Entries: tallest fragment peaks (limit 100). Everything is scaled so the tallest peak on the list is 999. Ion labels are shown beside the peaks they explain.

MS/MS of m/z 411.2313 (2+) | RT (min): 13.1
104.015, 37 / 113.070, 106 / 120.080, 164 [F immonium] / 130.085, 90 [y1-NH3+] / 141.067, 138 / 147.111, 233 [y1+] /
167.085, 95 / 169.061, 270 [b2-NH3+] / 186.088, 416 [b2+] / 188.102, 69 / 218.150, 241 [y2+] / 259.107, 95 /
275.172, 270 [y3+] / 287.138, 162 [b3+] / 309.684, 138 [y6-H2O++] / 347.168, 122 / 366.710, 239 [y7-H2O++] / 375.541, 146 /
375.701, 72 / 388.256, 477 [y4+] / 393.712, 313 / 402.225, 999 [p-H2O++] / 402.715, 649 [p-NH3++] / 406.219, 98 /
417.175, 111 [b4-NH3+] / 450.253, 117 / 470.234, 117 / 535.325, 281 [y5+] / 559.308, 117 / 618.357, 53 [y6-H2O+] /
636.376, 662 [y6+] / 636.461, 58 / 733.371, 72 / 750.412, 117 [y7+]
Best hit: ANTFLGAK, confident, 99%
PTMs: none | Molecular formula: C37H60N10O11 | Error: +4.6 ppm | Explained intensity: 76% | Cleavages seen: 7 of 7 | Order taken from the database: none

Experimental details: Enzyme: trypsin. Fragmentation technique: HCD.